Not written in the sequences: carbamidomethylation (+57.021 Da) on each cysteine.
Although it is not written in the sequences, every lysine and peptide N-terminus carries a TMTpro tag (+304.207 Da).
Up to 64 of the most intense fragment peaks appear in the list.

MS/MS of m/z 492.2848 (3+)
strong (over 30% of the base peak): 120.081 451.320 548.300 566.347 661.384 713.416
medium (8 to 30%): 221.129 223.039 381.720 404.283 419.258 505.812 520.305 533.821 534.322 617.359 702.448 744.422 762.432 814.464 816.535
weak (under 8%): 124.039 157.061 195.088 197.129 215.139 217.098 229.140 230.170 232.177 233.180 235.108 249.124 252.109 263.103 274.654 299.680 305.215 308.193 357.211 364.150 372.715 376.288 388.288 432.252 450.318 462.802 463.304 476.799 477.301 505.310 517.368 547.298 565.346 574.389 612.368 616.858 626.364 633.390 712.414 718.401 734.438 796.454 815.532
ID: NEITFDK [0.99]
PTMs: only the fixed ones
Chemical formula: C54[13C]14H109N11[15N]4O20
Calculated mass: 1473.8324 Da
Bond coverage: 6 of 6
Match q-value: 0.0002
From protein: G protein-coupled receptor kinase 3 (Grk3, Q3UYH7)
Annotation:
imm F 120.08
int IT-H2O 197.13
int IT 215.14
int TF-CO 221.13
int FD-CO 235.11
int TF 249.12
int FD 263.10
tag ion 305.22
y3(2+) 357.21
int TFD 364.15
b1 419.26
y1 451.32
a2 520.31
b2 548.30
y2 566.35
a3 633.39
b3 661.38
y3 713.42
a4 734.44
b4-H2O 744.42
b4 762.43
y4-H2O 796.45
y4 814.46

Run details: The origin of the sample is Mus musculus. Cleaved with trypsin. Peptide fragmentation: HCD.